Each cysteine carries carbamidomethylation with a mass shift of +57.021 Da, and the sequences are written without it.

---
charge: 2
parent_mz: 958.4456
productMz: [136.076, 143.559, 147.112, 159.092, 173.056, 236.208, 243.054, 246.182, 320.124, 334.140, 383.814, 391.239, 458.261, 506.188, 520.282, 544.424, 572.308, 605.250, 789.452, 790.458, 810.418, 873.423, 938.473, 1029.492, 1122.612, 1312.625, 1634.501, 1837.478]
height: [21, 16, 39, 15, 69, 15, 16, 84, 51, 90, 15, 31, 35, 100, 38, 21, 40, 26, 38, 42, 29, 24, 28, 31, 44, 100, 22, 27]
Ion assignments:
y1 +K 147.112
y2 +V 246.182
y4 +PD 458.261
y5 +N 572.308
y7 +TH 810.418
b1 +(carb)-E 173.056
b2 +F 320.124
b4 +AD 506.188
b5 +V 605.250
internal FAD 334.140
Plausible peptides: {"(carb)-EFADVMQEITHNPDVK": "probable"}
Formula: C82H126N22O29S; Error: -0.8 ppm; Matched intensity: 51%; Bond coverage: 9 of 15; Observed mass: 1914.877 Da; Stretches of unproven order: A3-D4, M6-I9, T10-H11, P13-D14

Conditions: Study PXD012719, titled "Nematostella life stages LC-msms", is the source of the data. The analysed material came from Nematostella vectensis. Cleaved with trypsin. The peptides were measured on Q Exactive. Fragment peaks have been charge-reduced to 1+ wherever their charge could be determined.